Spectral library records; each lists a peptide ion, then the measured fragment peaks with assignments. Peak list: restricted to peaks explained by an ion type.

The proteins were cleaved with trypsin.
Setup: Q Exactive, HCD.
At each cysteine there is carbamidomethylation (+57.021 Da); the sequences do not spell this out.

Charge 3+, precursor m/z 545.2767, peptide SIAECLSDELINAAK
129.103 15 y1-H2O
130.086 8 y1-NH3
133.043 21 immonium C(cam)
147.113 15 y1
173.092 6 internal-AE-CO
173.129 100 a2
186.088 7 internal-NA
201.087 12 internal-AE
201.124 34 b2
203.066 9 internal-SD
217.082 5 internal-DE-CO
218.150 17 y2
228.135 10 internal-IN
245.077 14 internal-DE
246.127 15 internal-CL-CO
257.125 6 internal-NAA
272.070 6 internal-EC-H2O
272.161 10 b3
274.122 8 internal-CL
289.188 15 y3
290.081 8 internal-EC
299.172 16 internal-INA
332.109 8 internal-SDE
358.161 6 internal-DEL
361.118 21 internal-AEC
361.154 7 internal-CLS
383.193 8 b4-H2O
386.203 10 y4-NH3
401.204 8 b4
403.230 36 y4
445.193 6 internal-LSDE
516.315 48 y5
543.225 7 b5-H2O
561.235 9 b5
629.398 17 y6
758.442 8 y7
873.468 9 y8
960.499 14 y9
Assignment confidence: 0.99